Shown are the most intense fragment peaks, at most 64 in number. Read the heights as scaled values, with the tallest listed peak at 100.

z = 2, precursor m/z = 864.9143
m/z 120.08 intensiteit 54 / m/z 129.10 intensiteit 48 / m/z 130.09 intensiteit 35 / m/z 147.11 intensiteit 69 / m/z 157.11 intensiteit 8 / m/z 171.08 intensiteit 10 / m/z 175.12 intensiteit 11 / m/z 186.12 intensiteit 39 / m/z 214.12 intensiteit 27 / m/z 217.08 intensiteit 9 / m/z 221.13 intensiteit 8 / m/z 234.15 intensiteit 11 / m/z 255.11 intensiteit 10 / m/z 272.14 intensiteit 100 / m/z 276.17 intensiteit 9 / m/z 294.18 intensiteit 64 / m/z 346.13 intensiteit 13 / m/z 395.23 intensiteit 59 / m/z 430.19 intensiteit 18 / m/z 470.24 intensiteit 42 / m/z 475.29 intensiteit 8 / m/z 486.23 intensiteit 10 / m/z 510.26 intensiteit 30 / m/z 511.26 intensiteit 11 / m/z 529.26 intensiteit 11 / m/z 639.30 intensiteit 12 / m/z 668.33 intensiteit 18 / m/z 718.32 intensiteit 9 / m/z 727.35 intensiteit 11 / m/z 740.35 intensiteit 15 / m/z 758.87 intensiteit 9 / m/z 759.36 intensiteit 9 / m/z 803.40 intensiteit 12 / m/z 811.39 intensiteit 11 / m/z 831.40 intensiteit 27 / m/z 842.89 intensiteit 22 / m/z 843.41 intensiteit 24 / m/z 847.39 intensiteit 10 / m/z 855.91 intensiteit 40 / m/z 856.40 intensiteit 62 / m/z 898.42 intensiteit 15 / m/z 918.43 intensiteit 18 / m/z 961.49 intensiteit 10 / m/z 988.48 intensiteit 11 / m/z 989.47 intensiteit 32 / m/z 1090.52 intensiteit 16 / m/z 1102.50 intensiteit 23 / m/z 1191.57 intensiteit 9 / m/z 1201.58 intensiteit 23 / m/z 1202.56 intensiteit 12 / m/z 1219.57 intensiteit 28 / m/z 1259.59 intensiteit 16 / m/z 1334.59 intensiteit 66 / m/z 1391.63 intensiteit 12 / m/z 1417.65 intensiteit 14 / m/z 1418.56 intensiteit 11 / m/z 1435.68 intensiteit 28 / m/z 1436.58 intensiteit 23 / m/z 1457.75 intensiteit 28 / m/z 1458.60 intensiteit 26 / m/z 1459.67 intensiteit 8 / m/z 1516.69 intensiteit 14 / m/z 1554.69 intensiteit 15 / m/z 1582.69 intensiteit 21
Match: RDPTPTYSATEDTFK
Confidence: 0.99
From protein: Low-density lipoprotein receptor-related protein 2 (LRP2, P98164)
Location: 4629-4643
Protein's organism: Homo sapiens
Precursor neutral mass: 1727.814 Da
Order not fixed by the main ion series: R1-D2, P3-T4, P5-T6
Peak identities:
y1+: 147.11
y2+: 294.18
y3+: 395.23
y4+: 510.26
y5+: 639.30
y6+: 740.35
y7+: 811.39
y8+: 898.42
y11+: 1259.59
b2+: 272.14
b4+: 470.24
b6+: 668.33
b7+: 831.40
b8+: 918.43
b9+: 989.47
b10+: 1090.52
b11+: 1219.57
b12+: 1334.59
b13++: 718.32
y1-H2O+: 129.10
y1-NH3+: 130.09
y14-H2O+: 1554.69
b2-NH3+: 255.11
b9-H2O++: 486.23
a7+: 803.40
a11+: 1191.57
p-H2O++: 855.91
p-NH3++: 856.40
internal DT: 217.08
internal TED: 346.13
imm(F): 120.08

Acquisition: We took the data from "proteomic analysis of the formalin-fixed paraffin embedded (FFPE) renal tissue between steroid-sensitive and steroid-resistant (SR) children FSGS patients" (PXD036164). Sample species: Homo sapiens. Experimental condition: material: kidney biopsy, formalin-fixed paraffin-embedded; clinical group: focal segmental glomerulosclerosis (children). Protease for the digest: trypsin. Note that the data were acquired on Q Exactive HF with HCD fragmentation.